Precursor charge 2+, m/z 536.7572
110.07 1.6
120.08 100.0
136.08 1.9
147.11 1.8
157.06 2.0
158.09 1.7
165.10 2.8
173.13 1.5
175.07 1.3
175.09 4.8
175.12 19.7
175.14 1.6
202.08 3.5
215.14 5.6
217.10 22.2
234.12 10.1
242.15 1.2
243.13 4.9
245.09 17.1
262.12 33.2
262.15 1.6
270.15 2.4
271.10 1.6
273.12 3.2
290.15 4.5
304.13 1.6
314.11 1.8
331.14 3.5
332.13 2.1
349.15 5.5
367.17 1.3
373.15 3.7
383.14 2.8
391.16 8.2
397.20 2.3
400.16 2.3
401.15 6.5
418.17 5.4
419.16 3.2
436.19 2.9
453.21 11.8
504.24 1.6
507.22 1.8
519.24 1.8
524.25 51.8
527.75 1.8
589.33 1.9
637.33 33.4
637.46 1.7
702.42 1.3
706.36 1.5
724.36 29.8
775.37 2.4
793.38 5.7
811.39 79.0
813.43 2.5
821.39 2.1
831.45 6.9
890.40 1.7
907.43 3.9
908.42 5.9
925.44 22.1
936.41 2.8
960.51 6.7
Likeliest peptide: FNSSIAYDR
Reliability: 0.99
Alternative assignments: none found
Calculated monoisotopic mass: 1071.4985 Da
Precursor mass error: +1.2 ppm
Cleavages seen: 8 of 8
From protein: Argininosuccinate lyase (Asl, P20673)
Position in protein: 24-32
Order taken from the database: none
Peak annotations: 120.08 [imm. F]; 811.39 [y7]; 524.25 [y4]; 637.33 [y5]; 262.12 [b2]; 724.36 [y6]; 925.44 [y8]; 175.12 [y1]; 245.09 [b2-NH3]; 453.21 [y3]; 234.12 [a2]; 908.42 [y8-NH3]; 793.38 [y7-H2O]; 349.15 [b3]; 418.17 [b4-H2O]; 290.15 [y2]; 907.43 [y8-H2O]; 202.08 [internal-NS]; 331.14 [b3-H2O]; 273.12 [y2-NH3]; 436.19 [b4]; 397.20 [y7-H2O++]; 332.13 [b3-NH3]; 157.06 [internal-SS-H2O]; 136.08 [imm. Y]; 527.75 [p-H2O++]; 507.22 [y4-NH3]; 158.09 [y1-NH3]; 175.07 [internal-SS]

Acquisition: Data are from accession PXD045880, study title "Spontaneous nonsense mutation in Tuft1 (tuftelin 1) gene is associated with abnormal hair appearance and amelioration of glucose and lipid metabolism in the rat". Sample organism: Rattus norvegicus. Sample conditions: strain: BXH6 recombinant inbred; material: liver; genotype: Tuft1 nonsense mutant. Protease used: trypsin. The peptide ions were fragmented by HCD; the mass spectrometer was Orbitrap Exploris 480.